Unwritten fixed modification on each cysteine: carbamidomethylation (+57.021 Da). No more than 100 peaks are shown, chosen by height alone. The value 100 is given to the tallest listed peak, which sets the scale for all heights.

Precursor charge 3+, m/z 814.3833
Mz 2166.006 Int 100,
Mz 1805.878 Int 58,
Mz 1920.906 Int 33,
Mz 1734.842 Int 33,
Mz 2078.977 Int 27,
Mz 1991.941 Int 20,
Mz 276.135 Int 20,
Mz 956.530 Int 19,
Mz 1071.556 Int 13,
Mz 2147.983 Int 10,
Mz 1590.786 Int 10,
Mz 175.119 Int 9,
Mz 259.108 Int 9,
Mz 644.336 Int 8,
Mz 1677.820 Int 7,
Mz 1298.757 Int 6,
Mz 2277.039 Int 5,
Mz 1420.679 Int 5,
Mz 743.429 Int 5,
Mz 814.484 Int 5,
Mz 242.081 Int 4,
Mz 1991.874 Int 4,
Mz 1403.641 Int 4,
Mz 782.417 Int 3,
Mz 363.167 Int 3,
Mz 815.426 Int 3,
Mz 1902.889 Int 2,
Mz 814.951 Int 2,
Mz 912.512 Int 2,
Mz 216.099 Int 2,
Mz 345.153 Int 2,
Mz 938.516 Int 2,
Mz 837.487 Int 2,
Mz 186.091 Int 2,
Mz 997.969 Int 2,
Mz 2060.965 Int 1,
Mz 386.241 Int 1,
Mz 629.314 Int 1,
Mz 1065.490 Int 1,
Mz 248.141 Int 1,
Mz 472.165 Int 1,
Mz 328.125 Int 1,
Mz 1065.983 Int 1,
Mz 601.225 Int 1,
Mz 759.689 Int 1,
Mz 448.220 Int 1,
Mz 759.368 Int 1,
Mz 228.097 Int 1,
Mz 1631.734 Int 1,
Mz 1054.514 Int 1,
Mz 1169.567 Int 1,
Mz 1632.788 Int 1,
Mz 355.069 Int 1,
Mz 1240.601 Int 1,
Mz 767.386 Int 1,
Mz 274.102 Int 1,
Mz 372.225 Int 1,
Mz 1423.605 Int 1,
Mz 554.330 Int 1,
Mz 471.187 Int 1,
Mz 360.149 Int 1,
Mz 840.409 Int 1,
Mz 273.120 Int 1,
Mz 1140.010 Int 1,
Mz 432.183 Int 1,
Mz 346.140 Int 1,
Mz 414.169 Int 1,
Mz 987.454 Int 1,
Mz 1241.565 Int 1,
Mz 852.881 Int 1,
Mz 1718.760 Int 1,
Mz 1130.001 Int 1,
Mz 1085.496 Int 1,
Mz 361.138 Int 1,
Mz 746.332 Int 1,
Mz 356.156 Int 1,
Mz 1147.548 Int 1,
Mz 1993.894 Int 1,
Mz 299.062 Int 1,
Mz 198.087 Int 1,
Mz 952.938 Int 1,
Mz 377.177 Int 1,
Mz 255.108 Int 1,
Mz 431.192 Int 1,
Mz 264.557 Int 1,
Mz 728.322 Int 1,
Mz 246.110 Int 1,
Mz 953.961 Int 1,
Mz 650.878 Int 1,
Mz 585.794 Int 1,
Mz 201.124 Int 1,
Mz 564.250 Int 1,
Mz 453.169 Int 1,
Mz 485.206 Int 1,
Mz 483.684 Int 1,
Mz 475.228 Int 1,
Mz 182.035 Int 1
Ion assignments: y1 175.119, y4-NH3 2+ 216.099, internal-SSA-H2O 228.097, internal-SSA 246.110, a2 248.141, b2-NH3 259.108, y2-NH3 273.120, internal-SAD 274.102, b2 276.135, b3-H2O 345.153, b3-NH3 346.140, y3-NH3 360.149, internal-SSAD 361.138, b3 363.167, y3 377.177, y4-NH3 431.192, b4-H2O 432.183, y4 448.220, y12 2+ 629.314, y6 644.336, y14 2+ 767.386, y9-H2O 938.516, y9 956.530, y10 1071.556, y12-NH3 1240.601, y13 1420.679, y15 1590.786, y16 1677.820, y17 1734.842, y18 1805.878, y19-H2O 1902.889, y19 1920.906, y20 1991.941, y21-H2O 2060.965, y21 2078.977, y22-H2O 2147.983, y22 2166.006, y23-NH3 2277.039
Possible identities:
1) FQSSADAGSGIYADDGRVPVASDR: very strong
Modified residues: none
Calculated monoisotopic mass: 2440.1255 Da
Matched intensity: 85%
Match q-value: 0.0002
From protein: Sulfite reductase [NADPH] subunit beta (BJF96_g9088, A0A2J8D6Q7)
Protein positions: 201-224

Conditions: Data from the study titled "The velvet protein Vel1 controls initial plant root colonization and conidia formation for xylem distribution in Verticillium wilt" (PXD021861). Species of origin: Verticillium dahliae JR2. Proteins were proteolysed with trypsin. Acquisition instrument: Q Exactive HF. Fragment m/z values are singly charged equivalents where a charge could be assigned, and as recorded otherwise.